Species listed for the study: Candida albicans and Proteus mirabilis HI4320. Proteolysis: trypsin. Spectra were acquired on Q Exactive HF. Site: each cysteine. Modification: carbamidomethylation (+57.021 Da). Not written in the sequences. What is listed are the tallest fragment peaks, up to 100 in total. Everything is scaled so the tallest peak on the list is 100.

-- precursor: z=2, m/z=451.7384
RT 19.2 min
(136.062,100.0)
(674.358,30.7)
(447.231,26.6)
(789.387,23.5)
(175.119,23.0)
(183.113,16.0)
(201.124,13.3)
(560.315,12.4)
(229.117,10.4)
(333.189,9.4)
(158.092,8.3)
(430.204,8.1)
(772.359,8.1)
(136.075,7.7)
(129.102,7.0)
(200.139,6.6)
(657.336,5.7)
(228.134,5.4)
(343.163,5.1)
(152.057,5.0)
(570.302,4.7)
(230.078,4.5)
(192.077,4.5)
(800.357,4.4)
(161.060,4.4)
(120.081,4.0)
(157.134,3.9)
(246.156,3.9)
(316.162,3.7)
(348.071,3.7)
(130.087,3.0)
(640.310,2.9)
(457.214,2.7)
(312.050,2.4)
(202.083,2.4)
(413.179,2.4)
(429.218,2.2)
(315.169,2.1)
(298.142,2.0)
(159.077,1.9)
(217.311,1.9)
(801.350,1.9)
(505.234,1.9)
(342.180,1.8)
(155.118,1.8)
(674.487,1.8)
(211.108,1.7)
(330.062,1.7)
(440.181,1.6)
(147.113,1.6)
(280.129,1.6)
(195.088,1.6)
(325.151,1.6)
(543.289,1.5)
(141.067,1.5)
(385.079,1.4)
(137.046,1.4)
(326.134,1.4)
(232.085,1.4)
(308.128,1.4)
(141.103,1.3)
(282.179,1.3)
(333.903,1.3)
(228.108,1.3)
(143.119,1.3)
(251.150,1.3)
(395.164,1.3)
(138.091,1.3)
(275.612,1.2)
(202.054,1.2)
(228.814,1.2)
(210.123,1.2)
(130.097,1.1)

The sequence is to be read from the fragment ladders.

The neutral mass calculated from the precursor m/z 451.7384 and charge 2+ is 901.462 Da.

y ions, from the C-terminus, starting at water plus a proton (19.018):
y1 175.119: +156.101 = R
y2 246.156: +71.037 = A
y3 333.189: +87.033 = S
y4 447.231: +114.042 = N
y5 560.315: +113.084 = L/I
y6 674.358: +114.043 = N
y7 789.387: +115.029 = D
Beyond the last y ion, up to the whole peptide (MH+): 113.08 = L/I

b series (read from the N-terminus; start 1.007, a proton):
b2 229.117: +228.110 = a gap that could be D + L/I, or E + V, or M + P
b3 343.163: +114.046 = N

LDNLNSAR matches; calculated mass 901.462 Da. Note that the steps do not separate L from I.

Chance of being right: 99%
Interpreted peaks: 141.067 internal SA-H2O | 158.092 y1-NH3 | 159.077 internal SA | 175.119 y1 | 200.139 internal NL-CO | 201.124 a2 | 202.083 internal NS | 211.108 b2-H2O | 228.134 internal NL | 229.117 b2 | 230.078 internal DN | 246.156 y2 | 315.169 a3 | 316.162 y3-NH3 | 325.151 b3-H2O | 326.134 b3-NH3 | 333.189 y3 | 342.180 internal NLN | 343.163 b3 | 429.218 y4-H2O | 430.204 y4-NH3 | 447.231 y4 | 543.289 y5-NH3 | 560.315 y5 | 657.336 y6-NH3 | 674.358 y6 | 772.359 y7-NH3 | 789.387 y7